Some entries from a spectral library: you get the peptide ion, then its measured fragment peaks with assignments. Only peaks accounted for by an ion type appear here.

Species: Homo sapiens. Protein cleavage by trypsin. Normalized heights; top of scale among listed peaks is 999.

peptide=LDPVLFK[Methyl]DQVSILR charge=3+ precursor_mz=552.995
- 120.08 65 imm. F
- 169.13 247 int PV-CO
- 175.12 68 y1
- 197.13 125 int PV
- 201.12 86 a2
- 229.12 60 b2
- 271.18 16 y2-NH3
- 288.20 16 y2
- 310.21 30 int PVL
- 312.16 15 int DPV
- 401.29 17 y3
- 488.32 68 y4
- 518.30 33 int LFK[Methyl]D
- 587.39 15 y5
- 608.36 25 y10-NH3++
- 830.47 191 y7
- 972.58 159 y8
- 1119.65 317 y9
- 1232.73 999 y10
- 1331.81 495 y11
- 1428.86 711 y12
- 1543.88 30 y13
Confidence: good, 90%

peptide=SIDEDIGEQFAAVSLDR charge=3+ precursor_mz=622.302
- 120.08 999 imm. F
- 173.13 680 a2
- 175.12 307 y1
- 187.07 117 int GE
- 201.12 279 b2
- 229.12 140 int ID
- 245.08 110 int DE
- 360.10 208 int DED
- 403.23 175 y3
- 490.26 406 y4
- 589.33 352 y5
- 660.37 643 y6
- 673.30 149 b6
- 731.40 496 y7
- 878.47 436 y8
- 1006.54 96 y9
Confidence: firm, 99%

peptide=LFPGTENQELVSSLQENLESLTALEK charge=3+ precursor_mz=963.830
- 120.08 797 imm. F
- 129.10 430 y1-H2O
- 147.11 340 y1
- 173.13 275 int SL-CO
- 201.12 302 int SL
- 233.16 533 a2
- 242.15 309 int LQ
- 261.16 274 b2
- 276.16 219 y2
- 460.28 318 y4
- 561.32 464 y5
- 627.28 367 int PGTENQ
- 674.40 249 y6
- 679.35 227 y12-NH3++
- 761.44 527 y7
- 869.40 999 b8-H2O
- 890.48 789 y8
- 1003.55 383 y9
- 1016.47 489 b9
- 1117.62 378 y10
- 1129.55 304 b10
- 1228.62 413 b11
- 1246.65 551 y11
- 1315.64 225 b12
- 1357.71 278 y12-NH3
- 1374.73 535 y12
- 1384.65 238 b13-H2O
Confidence: firm, 99%